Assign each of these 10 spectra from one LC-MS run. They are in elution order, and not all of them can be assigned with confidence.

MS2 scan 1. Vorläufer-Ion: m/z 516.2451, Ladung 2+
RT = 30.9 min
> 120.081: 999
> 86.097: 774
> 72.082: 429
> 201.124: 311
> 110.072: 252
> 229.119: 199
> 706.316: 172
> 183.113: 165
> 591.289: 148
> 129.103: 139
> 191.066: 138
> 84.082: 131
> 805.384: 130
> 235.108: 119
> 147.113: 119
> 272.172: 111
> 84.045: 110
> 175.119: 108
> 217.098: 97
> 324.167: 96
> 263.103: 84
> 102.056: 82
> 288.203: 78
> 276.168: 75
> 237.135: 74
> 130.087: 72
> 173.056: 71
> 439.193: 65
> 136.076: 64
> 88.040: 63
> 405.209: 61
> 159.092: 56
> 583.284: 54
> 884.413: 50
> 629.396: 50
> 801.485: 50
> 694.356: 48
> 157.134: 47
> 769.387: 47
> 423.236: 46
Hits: {"FDSVHVGVDG": "75%", "anything else": "25%"}
Annotation: 72.082: V immonium; 88.040: D immonium; 110.072: H immonium; 120.081: F immonium; 173.056: y2-H2O; 191.066: y2; 235.108: a2; 263.103: b2; 324.167: int(SVH); 423.236: int(SVHV); 439.193: int(DSVH); 583.284: y6; 769.387: y8; 884.413: y9

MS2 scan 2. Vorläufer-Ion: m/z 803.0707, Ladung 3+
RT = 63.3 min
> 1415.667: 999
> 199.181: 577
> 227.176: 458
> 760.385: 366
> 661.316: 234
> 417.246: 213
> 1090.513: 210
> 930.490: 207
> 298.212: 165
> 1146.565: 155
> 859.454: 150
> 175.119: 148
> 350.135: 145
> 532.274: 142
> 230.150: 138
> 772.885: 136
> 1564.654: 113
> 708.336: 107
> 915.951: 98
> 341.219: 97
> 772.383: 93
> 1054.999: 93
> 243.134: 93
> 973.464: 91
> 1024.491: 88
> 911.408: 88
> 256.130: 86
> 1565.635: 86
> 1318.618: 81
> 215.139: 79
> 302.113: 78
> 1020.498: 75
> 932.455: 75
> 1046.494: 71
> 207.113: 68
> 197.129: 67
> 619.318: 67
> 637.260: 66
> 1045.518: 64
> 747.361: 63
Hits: {"ILAYDWTKPGDTDAVVEDIER selected as M+1": "99%"}
Annotation: 175.119: y1; 199.181: a2; 215.139: int(IE-CO); 227.176: b2; 230.150: int(TK); 243.134: int(IE); 298.212: b3; 302.113: int(DW); 350.135: int(AYD); 417.246: y3; 532.274: y4; 661.316: y5; 708.336: y13(2+); 760.385: y6; 772.383: y14(2+); 772.885: y14(2+)+i; 859.454: y7; 915.951: y16(2+); 930.490: y8; 973.464: y17(2+); 1045.518: y9; 1054.999: y18(2+); 1090.513: y19(2+); 1146.565: y10; 1318.618: y12; 1415.667: y13

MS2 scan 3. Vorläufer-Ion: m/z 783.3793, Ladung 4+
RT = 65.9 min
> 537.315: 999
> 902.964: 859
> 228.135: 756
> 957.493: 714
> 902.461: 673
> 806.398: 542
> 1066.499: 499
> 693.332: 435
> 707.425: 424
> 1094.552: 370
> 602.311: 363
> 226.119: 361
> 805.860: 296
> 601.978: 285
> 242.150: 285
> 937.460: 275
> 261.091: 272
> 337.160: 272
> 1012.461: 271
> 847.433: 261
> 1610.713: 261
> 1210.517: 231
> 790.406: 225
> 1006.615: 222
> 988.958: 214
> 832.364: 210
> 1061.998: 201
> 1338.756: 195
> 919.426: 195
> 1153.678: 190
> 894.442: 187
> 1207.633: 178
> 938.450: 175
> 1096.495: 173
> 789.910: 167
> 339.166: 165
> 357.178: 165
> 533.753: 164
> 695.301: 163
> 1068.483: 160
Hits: {"AQHIDQLMEMEPQLEELHPDELENIK selected as M+1": "90%"}
Annotation: 337.160: b3; 357.178: int(IDQ); 533.753: b9(2+); 601.978: y15(3+); 602.311: y15(3+)+i; 693.332: b6; 789.910: y13(2+); 790.406: y13(2+)+i; 902.461: y15(2+); 902.964: y15(2+)+i; 919.426: b23(3+); 937.460: b8; 957.493: y8; 1066.499: b9; 1094.552: y9; 1207.633: y10

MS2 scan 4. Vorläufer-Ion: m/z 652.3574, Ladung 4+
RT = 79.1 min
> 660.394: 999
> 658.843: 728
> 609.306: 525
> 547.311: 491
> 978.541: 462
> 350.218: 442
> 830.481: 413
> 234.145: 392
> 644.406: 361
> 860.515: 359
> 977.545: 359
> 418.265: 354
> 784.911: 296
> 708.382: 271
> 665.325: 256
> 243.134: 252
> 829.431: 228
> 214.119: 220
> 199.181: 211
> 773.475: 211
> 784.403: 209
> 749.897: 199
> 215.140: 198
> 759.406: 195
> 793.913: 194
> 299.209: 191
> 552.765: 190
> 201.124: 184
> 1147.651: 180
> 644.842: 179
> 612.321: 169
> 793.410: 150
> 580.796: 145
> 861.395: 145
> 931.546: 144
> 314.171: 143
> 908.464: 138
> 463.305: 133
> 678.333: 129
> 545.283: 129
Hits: {"IVHLLNDSHMGVVTSAASLIEALSK selected as M+1": "99%"}
Annotation: 201.124: y4-NH3(2+); 215.140: int(IE-CO); 234.145: y2; 243.134: int(IE); 314.171: int(IEA); 350.218: b3; 418.265: y4; 463.305: b4; 547.311: y5; 580.796: b10(2+); 609.306: b11(2+); 658.843: b12(2+); 660.394: y6; 708.382: b13(2+); 749.897: b14-H2O(2+); 773.475: y7; 793.410: b15-H2O(2+); 793.913: b15-NH3(2+); 829.431: b16-NH3(2+); 860.515: y8; 908.464: b18-NH3(2+); 931.546: y9

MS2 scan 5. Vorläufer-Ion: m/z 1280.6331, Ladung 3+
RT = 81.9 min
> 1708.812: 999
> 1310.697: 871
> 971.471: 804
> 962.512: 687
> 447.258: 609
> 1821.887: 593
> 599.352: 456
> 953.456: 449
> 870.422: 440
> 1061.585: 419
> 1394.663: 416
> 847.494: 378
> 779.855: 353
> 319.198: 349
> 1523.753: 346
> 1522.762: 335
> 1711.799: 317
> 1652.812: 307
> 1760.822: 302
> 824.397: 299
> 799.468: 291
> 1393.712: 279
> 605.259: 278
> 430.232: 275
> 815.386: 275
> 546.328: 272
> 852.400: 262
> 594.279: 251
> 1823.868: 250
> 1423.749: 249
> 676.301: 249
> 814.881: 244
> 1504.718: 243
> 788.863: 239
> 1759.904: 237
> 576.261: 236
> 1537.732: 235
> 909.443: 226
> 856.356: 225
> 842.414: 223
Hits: {"EPHMVYLTPETNYAIGSIIGEENSMVDTSLVQTAK selected as M+2": "75%", "EPHMVYLTPETN[Deamidated]YAIGSIIGEENSMVDTSLVQTAK selected as M+1": "15%"}
The extra dalton could be deamidation or an isotope peak.
Annotation (top candidate): 319.198: y3; 430.232: y4-NH3; 447.258: y4; 546.328: y5; 576.261: b5-H2O; 594.279: b5; 605.259: int(PETNY); 676.301: int(PETNYA); 779.855: b13-NH3(2+); 814.881: b14-H2O(2+); 815.386: b14-H2O(2+)+i; 847.494: y8; 852.400: b7-H2O; 870.422: b7; 953.456: b8-H2O; 962.512: y9; 971.471: b8; 1061.585: y10; 1393.712: y13; 1394.663: b12-H2O; 1504.718: y14-H2O; 1522.762: y14; 1523.753: y14+i; 1537.732: b28-H2O(2+); 1708.812: y16; 1821.887: y17

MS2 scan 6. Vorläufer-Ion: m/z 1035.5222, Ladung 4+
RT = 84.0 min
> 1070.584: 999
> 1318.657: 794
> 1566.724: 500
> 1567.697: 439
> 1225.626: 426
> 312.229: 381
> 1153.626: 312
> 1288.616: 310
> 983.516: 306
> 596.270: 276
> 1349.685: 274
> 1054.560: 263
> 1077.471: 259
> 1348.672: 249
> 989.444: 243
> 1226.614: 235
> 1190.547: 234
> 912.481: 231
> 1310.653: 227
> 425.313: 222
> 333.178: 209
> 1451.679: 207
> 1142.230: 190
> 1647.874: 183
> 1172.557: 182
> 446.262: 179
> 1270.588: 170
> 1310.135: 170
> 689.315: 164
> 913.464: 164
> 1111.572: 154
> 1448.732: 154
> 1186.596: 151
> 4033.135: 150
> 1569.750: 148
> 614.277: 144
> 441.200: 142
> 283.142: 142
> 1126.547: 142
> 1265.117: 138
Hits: {"VVLLGDGEEAQNYLPLDDTFYHSLVYDPNAQTLLADK selected as M+2": "85%", "anything else": "15%"}
Annotation: 283.142: int(PNA); 312.229: b3; 333.178: y3; 425.313: b4; 441.200: int(PLDD); 446.262: y4; 689.315: int(PLDDTF); 912.481: b9; 983.516: b10; 1070.584: y10; 1111.572: b11; 1225.626: b12; 1310.135: y23-NH3(2+); 1318.657: y23(2+); 1348.672: y12; 1349.685: y12+i; 1647.874: y15

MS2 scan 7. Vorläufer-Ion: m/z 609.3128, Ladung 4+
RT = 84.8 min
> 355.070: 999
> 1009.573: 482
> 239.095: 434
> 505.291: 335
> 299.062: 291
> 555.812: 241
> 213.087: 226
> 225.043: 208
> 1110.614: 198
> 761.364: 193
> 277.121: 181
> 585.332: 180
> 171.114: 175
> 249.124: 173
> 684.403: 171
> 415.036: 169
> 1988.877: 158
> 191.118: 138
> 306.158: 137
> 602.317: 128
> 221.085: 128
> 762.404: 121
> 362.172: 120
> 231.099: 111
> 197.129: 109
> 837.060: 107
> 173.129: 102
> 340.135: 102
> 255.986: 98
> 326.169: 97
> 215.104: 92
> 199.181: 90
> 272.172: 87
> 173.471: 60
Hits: {"GLGAEWFVDAFETPDIVSHITK selected as M+2": "90%"}
Annotation: 171.114: b2; 326.169: int(PDI); 362.172: int(FVD); 505.291: y9(2+); 555.812: y10(2+); 585.332: y5; 684.403: y6; 761.364: b7; 1009.573: y9; 1110.614: y10

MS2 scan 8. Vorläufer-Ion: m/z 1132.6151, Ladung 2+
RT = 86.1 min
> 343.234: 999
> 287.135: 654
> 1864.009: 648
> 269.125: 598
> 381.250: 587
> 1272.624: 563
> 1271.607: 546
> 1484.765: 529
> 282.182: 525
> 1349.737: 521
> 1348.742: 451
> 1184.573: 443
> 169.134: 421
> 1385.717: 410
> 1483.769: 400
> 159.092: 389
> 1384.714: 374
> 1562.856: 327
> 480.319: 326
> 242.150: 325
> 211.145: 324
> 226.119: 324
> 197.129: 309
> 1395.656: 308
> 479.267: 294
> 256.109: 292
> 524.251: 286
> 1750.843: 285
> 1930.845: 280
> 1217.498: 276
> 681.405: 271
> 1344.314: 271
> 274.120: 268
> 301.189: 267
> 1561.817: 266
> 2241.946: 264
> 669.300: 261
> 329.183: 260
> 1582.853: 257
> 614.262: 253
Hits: {"ASQIPLAVVISPFASLTEYEK selected as M+1": "90%"}
Annotation: 269.125: b3-H2O; 282.182: int(PLA); 287.135: b3; 329.183: int(SQI); 381.250: int(PLAV); 479.267: b5-H2O; 480.319: int(PLAVV); 669.300: y5; 681.405: b7; 1184.573: y10; 1271.607: y11; 1384.714: y12; 1385.717: y12+i; 1483.769: y13; 1484.765: y13+i; 1582.853: y14; 1864.009: y17

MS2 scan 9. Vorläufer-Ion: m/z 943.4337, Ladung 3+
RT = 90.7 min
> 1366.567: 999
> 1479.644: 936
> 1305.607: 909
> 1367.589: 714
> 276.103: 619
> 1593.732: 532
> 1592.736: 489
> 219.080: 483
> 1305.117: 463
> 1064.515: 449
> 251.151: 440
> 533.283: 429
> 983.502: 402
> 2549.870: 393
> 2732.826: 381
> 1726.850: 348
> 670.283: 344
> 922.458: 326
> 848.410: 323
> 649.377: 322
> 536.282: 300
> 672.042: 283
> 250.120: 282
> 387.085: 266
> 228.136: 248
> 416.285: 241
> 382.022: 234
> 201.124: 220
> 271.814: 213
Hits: {"SMGFNYGDILHIINSSDDEWWTAR selected as M+1": "85%", "anything else": "15%"}
Annotation: 219.080: b2; 228.136: int(IN); 251.151: int(LH); 276.103: b3; 533.283: y4; 848.410: y6; 1064.515: y18(2+); 1305.117: y22(2+); 1305.607: y22(2+)+i; 1366.567: y11; 1479.644: y12; 1592.736: y13; 1593.732: y13+i

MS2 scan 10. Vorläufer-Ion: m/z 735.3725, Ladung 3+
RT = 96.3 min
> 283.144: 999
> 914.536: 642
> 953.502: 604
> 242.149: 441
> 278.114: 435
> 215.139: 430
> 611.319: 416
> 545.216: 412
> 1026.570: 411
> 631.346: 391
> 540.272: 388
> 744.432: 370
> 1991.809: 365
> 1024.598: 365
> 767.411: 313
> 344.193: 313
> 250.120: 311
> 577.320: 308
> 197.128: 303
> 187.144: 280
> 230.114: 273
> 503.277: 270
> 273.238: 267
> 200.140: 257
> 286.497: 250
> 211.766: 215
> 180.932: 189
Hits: {"NYEYYDSLLQGIIQELNK selected as M+1": "90%"}
Annotation: 250.120: a2; 278.114: b2; 503.277: y4; 631.346: y5; 744.432: y6; 914.536: y8; 1024.598: y9-H2O

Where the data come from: Proteolysis: trypsin. Dissociation method: HCD.